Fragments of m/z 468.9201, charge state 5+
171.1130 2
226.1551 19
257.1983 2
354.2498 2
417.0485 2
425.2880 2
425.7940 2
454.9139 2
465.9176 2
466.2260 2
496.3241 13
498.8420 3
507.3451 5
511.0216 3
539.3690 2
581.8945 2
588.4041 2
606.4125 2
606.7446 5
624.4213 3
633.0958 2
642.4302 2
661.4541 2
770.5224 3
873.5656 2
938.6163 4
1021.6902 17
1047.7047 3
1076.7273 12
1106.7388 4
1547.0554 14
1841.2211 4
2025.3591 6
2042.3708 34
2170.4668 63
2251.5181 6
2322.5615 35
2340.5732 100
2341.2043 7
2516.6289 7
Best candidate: AVKPKAAKPKVVKPKKAAPKKK (prob. 90%)
Modifications: none
Formula: C110H202N32O23
Monoisotopic mass: 2339.5621 Da
Mass error: +0.9 ppm
Bond coverage: 8 of 21
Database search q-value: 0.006
Order not fixed by the main ion series: A1-V2, P4-K5, A6-K8, P9-K10, V11-K15, P19-K22
Fragment annotation: [(642.4302, "y(6)"), (770.5224, "y(7)"), (661.4541, "y(12)^2+"), (1547.0554, "y(14)"), (606.4125, "y(17)^3+"), (2042.3708, "y(19)"), (1021.6902, "y(19)^2+"), (2170.4668, "y(20)"), (171.1130, "b(2)"), (1841.2211, "b(18)"), (257.1983, "y(2)-H2O"), (1106.7388, "y(10)-NH3"), (2025.3591, "y(19)-NH3"), (873.5656, "b(9)-H2O"), (2340.5732, "precursor"), (354.2498, "internal KPK"), (425.2880, "internal KPKA"), (496.3241, "internal PKAAK")]

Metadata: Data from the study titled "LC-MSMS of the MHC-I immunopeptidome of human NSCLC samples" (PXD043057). The sample was prepared from Homo sapiens. Sample conditions: material: lung tumor tissue; clinical group: non-small cell lung carcinoma; extract: MHC class I immunoprecipitation (W6/32), eluted peptides. Data were acquired on peptides that had not been treated with a protease. Run on orbitrap.